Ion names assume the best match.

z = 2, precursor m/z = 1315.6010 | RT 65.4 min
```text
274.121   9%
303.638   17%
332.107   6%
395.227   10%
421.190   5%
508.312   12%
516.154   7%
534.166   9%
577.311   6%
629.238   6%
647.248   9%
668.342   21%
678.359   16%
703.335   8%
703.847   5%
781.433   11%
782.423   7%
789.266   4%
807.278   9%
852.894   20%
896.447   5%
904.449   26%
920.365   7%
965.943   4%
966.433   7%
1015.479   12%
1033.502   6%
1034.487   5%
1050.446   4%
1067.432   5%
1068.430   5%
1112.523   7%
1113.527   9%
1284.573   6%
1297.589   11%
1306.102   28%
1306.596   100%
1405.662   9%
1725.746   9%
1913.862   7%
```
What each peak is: y5 at 577.31, y6 +T at 678.36, y8 +PE at 904.45, y9 +E at 1033.50, y12 +RSE at 1405.66, y12 2+ at 703.34, y15 2+ +PSD at 852.89, y17 2+ +PE at 965.94, y18 2+ +V at 1015.48, y17-NH3 at 1913.86, precursor-H2O 2+ at 1306.60
Rank 1: Q(+0.98)VWGEVPEPSDRSEEPETPAAYR (very low) / QVWGEVPEPSDRSEEPETPAAYR picked at isotope +1 (very low)
Precursor neutral mass: 2629.187 Da

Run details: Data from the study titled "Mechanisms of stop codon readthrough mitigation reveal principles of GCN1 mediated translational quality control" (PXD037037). Species in the dataset: Caenorhabditis elegans and Homo sapiens. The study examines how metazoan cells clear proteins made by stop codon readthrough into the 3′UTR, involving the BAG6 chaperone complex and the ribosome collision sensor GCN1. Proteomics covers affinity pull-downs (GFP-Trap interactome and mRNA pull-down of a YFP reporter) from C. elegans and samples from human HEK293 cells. The proteins underwent trypsin digestion. Measured on Q Exactive HF (HCD).